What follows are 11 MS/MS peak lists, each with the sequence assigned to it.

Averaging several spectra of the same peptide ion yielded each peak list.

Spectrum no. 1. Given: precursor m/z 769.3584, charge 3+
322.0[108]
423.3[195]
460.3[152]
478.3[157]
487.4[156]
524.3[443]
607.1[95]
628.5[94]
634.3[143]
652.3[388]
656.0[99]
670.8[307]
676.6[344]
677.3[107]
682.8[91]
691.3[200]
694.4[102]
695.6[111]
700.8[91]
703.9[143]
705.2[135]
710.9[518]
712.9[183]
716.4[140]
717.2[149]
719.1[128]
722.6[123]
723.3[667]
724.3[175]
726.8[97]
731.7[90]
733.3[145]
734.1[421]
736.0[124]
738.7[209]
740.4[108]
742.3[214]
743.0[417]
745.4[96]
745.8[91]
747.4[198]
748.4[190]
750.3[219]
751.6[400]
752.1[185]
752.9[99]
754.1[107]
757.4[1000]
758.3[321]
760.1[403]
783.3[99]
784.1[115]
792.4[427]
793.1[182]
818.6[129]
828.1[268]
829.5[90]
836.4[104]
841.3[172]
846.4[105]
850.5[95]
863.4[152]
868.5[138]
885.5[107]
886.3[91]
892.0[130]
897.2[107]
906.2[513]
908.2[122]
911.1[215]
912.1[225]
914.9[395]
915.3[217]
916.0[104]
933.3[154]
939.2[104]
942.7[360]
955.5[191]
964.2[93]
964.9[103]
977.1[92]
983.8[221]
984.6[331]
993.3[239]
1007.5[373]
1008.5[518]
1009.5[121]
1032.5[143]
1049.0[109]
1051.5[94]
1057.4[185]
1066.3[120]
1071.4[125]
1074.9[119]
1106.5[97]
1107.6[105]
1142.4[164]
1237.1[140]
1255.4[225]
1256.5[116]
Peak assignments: 322.0 = y2 or b3; 423.3 = y3; 478.3 = b5; 524.3 = y4; 628.5 = b12++; 634.3 = y5-H2O; 652.3 = y5; 723.3 = y6; 724.3 = y6 iso1; 736.0 = b14++; 757.4 = y13++; 792.4 = b15++; 828.1 = b16++; 836.4 = y7; 850.5 = y15++; 892.0 = b17++; 908.2 = b9; 914.9 = y16++; 942.7 = b18++; 993.3 = y18++ or b19++; 1051.5 = y9; 1071.4 = b10; 1142.4 = b11; 1255.4 = b12; 1256.5 = b12 iso1
Match: ASYGVEDADYAISQLAQTTM(+15.99)R [high, 99%]
Formula: C97H152N26O37S

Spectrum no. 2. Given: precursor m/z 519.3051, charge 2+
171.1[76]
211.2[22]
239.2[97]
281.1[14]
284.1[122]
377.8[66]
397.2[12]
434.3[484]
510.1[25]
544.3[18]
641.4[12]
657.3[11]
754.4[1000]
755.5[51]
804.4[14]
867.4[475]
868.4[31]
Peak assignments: 171.1 = b2; 284.1 = b3; 377.8 = y6++; 397.2 = y3; 434.3 = y7++; 510.1 = prec-H2O++; 544.3 = y4; 641.4 = b6; 657.3 = y5; 754.4 = y6; 755.5 = y6 iso1; 804.4 = b7; 867.4 = y7; 868.4 = y7 iso1
Match: AVLPIFYSK [high, 99%]
Formula: C52H80N10O12

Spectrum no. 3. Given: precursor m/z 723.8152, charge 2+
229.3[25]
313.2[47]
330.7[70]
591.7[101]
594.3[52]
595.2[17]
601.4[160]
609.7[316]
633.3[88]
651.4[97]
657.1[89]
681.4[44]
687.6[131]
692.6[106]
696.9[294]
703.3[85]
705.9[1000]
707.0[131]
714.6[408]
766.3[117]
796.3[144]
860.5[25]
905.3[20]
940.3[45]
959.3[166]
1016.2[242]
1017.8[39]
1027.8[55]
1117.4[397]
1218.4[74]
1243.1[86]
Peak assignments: 229.3 = b2; 313.2 = b3-NH3; 594.3 = y6; 595.2 = y6 iso1; 609.7 = y12++; 633.3 = b6-H2O; 651.4 = b6; 681.4 = y7; 714.6 = prec-H2O++; 766.3 = b7; 796.3 = y8; 940.3 = b9; 959.3 = y9; 1016.2 = y10; 1117.4 = y11; 1218.4 = y12
Match: DLTTGYDSSSTDGK [high, 99%]
Formula: C58H91N15O28

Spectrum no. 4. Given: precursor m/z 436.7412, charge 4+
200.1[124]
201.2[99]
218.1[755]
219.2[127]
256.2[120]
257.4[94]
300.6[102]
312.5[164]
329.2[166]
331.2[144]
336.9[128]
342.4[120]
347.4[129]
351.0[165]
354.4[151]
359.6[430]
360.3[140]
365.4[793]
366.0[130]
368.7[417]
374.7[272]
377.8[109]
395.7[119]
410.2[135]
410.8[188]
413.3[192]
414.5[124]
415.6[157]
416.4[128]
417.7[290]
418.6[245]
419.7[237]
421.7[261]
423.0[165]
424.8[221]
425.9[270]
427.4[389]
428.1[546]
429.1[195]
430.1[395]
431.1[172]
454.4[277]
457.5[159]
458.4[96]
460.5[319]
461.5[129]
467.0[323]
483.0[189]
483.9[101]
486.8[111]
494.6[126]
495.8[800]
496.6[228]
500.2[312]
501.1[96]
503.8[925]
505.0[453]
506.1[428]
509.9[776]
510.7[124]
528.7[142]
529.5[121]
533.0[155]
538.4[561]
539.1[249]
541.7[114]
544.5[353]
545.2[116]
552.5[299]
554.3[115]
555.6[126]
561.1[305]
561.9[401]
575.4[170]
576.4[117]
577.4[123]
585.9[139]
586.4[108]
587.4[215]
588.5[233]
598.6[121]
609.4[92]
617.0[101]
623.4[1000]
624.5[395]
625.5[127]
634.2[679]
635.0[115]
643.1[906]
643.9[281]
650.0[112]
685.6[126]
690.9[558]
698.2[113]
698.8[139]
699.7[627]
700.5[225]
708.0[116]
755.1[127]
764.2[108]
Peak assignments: 218.1 = y2; 454.4 = b7++; 460.5 = y4; 461.5 = y4 iso1; 509.9 = b12+++; 544.5 = y13+++; 623.4 = y5; 624.5 = y5 iso1; 643.1 = b10++; 699.7 = b11++; 764.2 = b12++
Match: IDKHLYHTLYLEAK [high, 99%]
Formula: C82H126N20O22

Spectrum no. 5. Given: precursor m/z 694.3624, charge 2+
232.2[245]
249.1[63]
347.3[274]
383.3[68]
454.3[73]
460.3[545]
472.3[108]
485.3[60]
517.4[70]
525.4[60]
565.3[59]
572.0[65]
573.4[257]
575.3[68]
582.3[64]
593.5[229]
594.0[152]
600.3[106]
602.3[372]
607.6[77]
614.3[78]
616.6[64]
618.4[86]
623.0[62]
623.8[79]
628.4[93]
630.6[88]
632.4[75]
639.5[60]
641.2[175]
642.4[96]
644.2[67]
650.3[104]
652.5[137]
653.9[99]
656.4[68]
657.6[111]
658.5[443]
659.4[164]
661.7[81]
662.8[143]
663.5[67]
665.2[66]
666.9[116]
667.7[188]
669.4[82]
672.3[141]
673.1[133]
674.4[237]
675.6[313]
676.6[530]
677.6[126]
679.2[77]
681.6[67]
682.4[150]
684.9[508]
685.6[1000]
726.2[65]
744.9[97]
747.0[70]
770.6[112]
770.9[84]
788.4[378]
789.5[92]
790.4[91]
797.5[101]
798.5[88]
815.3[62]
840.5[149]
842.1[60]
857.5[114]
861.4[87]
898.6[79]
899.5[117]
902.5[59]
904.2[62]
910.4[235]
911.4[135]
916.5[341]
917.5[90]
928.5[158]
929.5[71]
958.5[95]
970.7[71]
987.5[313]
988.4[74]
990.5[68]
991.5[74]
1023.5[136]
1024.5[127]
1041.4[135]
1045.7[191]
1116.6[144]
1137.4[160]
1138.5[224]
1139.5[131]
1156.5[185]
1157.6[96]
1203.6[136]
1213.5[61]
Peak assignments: 232.2 = y2; 347.3 = y3; 383.3 = b4-H2O; 454.3 = b5-H2O; 460.3 = y4; 472.3 = b5; 573.4 = y5; 582.3 = b6-H2O; 600.3 = b6; 602.3 = y11++; 656.4 = y6-H2O; 674.4 = y6; 685.6 = prec-H2O++; 788.4 = y7; 789.5 = y7 iso1; 815.3 = b8; 898.6 = y8-H2O; 899.5 = y8-NH3; 910.4 = b9-H2O; 911.4 = b9-H2O iso1; 916.5 = y8; 917.5 = y8 iso1; 928.5 = b9; 929.5 = b9 iso1; 987.5 = y9; 988.4 = y9 iso1; 1023.5 = b10-H2O; 1116.6 = y10; 1138.5 = b11-H2O; 1139.5 = b11-H2O iso1; 1156.5 = b11; 1157.6 = b11 iso1; 1203.6 = y11; 1213.5 = b12
Match: ALSEAQNTILDGR [high, 99%]
Formula: C57H98N18O22

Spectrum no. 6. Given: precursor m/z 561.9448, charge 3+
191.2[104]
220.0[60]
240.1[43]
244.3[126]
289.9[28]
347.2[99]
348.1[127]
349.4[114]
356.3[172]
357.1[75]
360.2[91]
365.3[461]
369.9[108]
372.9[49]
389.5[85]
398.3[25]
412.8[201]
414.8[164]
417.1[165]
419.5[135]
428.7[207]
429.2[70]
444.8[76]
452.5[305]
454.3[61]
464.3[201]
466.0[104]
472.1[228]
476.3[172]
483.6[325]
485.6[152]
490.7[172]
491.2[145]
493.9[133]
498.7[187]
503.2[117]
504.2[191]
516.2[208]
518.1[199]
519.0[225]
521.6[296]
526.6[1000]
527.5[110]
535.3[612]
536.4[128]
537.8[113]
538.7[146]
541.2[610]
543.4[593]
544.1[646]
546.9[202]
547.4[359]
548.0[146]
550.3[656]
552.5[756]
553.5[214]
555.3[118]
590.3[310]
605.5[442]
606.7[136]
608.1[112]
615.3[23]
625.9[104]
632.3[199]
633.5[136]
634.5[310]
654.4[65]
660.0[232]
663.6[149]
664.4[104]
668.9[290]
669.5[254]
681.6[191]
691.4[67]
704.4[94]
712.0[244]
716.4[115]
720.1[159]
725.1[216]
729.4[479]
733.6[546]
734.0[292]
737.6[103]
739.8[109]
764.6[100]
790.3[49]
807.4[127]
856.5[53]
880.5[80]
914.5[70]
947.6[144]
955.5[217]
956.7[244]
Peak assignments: 191.2 = a2; 348.1 = b3; 360.2 = y4; 365.3 = y8++; 414.8 = y9++; 417.1 = y5; 428.7 = b8++; 476.3 = b4; 483.6 = y10++; 504.2 = y6; 519.0 = y11++; 526.6 = b10++; 547.4 = b5; 615.3 = y7-NH3; 632.3 = y7; 634.5 = b12++; 668.9 = y14++; 720.1 = b15++; 729.4 = y8; 733.6 = y15++; 856.5 = b8; 955.5 = b9
Match: AFEQATAHVPQSGGGAR [high, 99%]
Formula: C71H110N24O24

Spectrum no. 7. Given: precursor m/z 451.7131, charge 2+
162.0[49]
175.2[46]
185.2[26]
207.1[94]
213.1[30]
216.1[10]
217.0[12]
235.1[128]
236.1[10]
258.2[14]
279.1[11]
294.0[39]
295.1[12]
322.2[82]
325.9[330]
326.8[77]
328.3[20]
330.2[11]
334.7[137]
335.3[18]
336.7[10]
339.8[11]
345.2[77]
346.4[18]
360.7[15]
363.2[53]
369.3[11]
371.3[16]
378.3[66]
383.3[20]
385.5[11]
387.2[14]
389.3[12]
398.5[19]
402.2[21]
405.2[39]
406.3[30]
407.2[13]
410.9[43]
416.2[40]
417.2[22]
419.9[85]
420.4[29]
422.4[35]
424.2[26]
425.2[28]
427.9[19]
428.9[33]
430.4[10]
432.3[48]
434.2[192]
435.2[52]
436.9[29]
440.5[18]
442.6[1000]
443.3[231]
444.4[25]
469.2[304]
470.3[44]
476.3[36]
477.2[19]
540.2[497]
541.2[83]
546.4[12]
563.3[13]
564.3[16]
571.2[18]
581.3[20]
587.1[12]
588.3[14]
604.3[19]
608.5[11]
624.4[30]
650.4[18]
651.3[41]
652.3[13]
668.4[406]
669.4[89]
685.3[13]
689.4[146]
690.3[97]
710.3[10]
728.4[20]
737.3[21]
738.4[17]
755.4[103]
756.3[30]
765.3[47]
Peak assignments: 175.2 = y1; 207.1 = a2; 235.1 = b2; 322.2 = y2; 334.7 = y5++; 345.2 = b3-H2O; 363.2 = b3; 416.2 = b4-H2O; 434.2 = b4; 435.2 = b4 iso1; 442.6 = prec-H2O++; 469.2 = y3; 470.3 = y3 iso1; 540.2 = y4; 541.2 = y4 iso1; 581.3 = b5; 651.3 = y5-NH3; 652.3 = y5-NH3 iso1; 668.4 = y5; 669.4 = y5 iso1; 728.4 = b6; 737.3 = y6-H2O; 755.4 = y6; 756.3 = y6 iso1
Match: FSQAFM(+15.99)R [high, 99%]
Formula: C40H59N11O11S

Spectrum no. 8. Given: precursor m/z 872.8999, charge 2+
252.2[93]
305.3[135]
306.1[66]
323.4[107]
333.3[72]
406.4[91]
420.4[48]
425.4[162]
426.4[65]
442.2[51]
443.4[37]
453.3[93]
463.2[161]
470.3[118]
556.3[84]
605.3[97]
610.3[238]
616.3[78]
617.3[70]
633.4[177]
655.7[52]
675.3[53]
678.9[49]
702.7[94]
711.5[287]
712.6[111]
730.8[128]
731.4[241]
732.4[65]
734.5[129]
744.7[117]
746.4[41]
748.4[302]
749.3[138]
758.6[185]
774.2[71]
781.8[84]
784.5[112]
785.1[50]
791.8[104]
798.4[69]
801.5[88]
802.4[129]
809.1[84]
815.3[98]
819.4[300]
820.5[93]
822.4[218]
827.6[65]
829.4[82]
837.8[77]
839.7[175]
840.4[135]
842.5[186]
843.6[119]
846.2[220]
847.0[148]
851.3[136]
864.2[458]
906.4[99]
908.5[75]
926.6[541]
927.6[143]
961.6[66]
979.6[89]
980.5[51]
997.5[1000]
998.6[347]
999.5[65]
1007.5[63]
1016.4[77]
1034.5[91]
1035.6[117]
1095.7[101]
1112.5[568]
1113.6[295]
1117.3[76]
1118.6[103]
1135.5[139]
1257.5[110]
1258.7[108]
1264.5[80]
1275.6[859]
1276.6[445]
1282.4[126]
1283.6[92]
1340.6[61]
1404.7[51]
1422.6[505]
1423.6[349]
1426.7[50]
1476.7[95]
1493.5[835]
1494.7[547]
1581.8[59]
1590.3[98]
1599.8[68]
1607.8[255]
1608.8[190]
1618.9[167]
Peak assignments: 252.2 = b2; 305.3 = b3-H2O; 323.4 = b3; 406.4 = y4; 420.4 = y8++; 442.2 = a4; 453.3 = b4-NH3; 463.2 = y5; 470.3 = b4; 605.3 = a5; 610.3 = y6; 616.3 = b5-NH3; 633.4 = b5; 711.5 = y7; 712.6 = y7 iso1; 731.4 = b6-NH3; 732.4 = b6-NH3 iso1; 748.4 = b6; 749.3 = b6 iso1; 801.5 = b7-H2O; 802.4 = b7-NH3; 819.4 = b7; 820.5 = b7 iso1; 822.4 = y8-NH3; 839.7 = y8; 864.2 = prec-H2O++; 906.4 = b8; 908.5 = y9-H2O; 926.6 = y9; 927.6 = y9 iso1; 979.6 = y10-H2O; 997.5 = y10; 998.6 = y10 iso1; 1016.4 = b9-H2O; 1034.5 = b9; 1112.5 = y11; 1113.6 = y11 iso1; 1118.6 = b10-NH3; 1135.5 = b10; 1264.5 = b11-H2O; 1275.6 = y12; 1276.6 = y12 iso1; 1404.7 = y13-H2O; 1422.6 = y13; 1423.6 = y13 iso1; 1426.7 = b13; 1476.7 = y14-NH3; 1493.5 = y14; 1494.7 = y14 iso1; 1581.8 = b15-NH3; 1607.8 = y15; 1608.8 = y15 iso1
Match: HNAFYDASQTFGSTAK [high, 99%]
Formula: C77H109N21O26

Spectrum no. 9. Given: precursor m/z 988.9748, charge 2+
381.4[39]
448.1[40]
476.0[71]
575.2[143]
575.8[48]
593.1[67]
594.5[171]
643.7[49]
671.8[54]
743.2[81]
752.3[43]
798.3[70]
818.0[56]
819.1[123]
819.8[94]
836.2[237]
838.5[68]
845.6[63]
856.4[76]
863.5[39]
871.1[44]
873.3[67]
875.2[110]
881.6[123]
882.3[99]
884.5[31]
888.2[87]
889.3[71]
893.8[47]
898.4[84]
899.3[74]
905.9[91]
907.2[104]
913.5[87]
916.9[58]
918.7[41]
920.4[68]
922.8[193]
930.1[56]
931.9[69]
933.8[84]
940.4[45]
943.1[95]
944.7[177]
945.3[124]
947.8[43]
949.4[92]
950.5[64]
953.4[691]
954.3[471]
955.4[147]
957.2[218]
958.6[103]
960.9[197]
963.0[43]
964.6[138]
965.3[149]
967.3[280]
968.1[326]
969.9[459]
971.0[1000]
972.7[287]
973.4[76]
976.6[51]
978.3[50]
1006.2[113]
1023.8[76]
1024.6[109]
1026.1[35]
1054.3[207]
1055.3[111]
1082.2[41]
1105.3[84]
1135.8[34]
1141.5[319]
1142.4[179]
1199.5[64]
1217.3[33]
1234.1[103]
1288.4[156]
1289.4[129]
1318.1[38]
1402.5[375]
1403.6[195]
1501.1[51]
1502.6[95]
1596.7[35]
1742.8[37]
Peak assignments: 448.1 = a4; 476.0 = b4; 575.2 = b5; 743.2 = y6; 819.1 = b7-NH3; 836.2 = b7; 856.4 = y7; 953.4 = y8; 954.3 = y8 iso1; 1006.2 = b9-H2O; 1054.3 = y9; 1055.3 = y9 iso1; 1141.5 = y10; 1142.4 = y10 iso1; 1217.3 = b11-NH3; 1288.4 = y11; 1289.4 = y11 iso1; 1402.5 = y12; 1403.6 = y12 iso1; 1596.7 = b14; 1742.8 = y15-H2O
Match: DTC(+57.02)VVNFSTPITNFFSK [high, 99%]
Formula: C89H133N21O28S

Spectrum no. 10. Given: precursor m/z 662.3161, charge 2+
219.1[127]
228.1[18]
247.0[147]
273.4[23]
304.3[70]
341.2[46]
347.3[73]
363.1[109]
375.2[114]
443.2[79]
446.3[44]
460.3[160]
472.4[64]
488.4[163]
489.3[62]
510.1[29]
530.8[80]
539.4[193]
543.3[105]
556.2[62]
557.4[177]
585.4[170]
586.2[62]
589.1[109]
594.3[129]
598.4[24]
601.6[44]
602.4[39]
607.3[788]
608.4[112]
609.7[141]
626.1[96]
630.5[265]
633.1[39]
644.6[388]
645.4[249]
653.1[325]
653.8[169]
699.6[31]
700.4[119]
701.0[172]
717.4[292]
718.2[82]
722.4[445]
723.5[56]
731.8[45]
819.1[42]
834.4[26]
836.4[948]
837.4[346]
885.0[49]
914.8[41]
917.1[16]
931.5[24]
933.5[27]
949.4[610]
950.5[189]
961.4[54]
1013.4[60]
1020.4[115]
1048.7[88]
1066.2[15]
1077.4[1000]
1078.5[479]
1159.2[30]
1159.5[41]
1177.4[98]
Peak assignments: 219.1 = a2; 247.0 = b2; 304.3 = b3; 347.3 = a4; 363.1 = y3; 375.2 = b4; 460.3 = a5; 488.4 = b5; 489.3 = b5 iso1; 510.1 = y4; 539.4 = y10++; 585.4 = b6-NH3; 607.3 = y5; 608.4 = y5 iso1; 653.1 = prec-H2O++; 700.4 = b7-NH3; 717.4 = b7; 722.4 = y6; 723.5 = y6 iso1; 836.4 = y7; 837.4 = y7 iso1; 931.5 = y8-H2O; 933.5 = a9; 949.4 = y8; 950.5 = y8 iso1; 961.4 = b9; 1020.4 = y9; 1048.7 = b10; 1077.4 = y10; 1078.5 = y10 iso1; 1177.4 = b11
Match: FVGALNDPM(+15.99)SEK [high, 99%]
Formula: C57H90N14O20S

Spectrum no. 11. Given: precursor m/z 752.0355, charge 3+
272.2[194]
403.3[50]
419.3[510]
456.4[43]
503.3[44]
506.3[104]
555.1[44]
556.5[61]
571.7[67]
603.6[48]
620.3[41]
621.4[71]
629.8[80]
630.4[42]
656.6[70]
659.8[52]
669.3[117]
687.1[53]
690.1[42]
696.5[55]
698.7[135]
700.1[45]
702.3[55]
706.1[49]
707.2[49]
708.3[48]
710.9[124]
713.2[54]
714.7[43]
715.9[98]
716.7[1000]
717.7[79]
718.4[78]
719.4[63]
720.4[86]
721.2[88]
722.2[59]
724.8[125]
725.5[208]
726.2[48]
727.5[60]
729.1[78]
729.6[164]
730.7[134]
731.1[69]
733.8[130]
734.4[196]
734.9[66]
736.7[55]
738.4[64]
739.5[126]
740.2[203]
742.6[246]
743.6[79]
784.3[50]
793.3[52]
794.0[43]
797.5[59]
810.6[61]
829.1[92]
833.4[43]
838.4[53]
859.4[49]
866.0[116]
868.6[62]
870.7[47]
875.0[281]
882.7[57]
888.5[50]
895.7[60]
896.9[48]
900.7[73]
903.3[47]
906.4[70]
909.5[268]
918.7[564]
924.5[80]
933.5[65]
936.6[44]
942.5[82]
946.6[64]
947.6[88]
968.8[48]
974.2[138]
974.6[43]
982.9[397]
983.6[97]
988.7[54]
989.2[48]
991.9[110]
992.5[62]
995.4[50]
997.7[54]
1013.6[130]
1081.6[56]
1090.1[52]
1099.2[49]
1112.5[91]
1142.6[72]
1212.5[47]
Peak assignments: 272.2 = y2; 419.3 = y3; 506.3 = y4; 621.4 = y10++; 669.3 = y5; 720.4 = b15-H2O++; 729.6 = b15++; 797.5 = y6; 866.0 = b17-H2O++; 875.0 = b17++; 909.5 = b18-H2O++; 918.7 = b18++; 924.5 = b10-H2O; 942.5 = b10; 982.9 = b19-H2O++; 991.9 = b19++; 1013.6 = b11 or y19++; 1112.5 = b12; 1142.6 = y9
Match: EVSQGGSLALAVC(+57.02)NAQYSFPR [high, 99%]
Formula: C97H152N28O32S

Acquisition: The sample was taken from Schizosaccharomyces pombe. Frag. method: CID. Fragment m/z values are accurate only to about 0.5.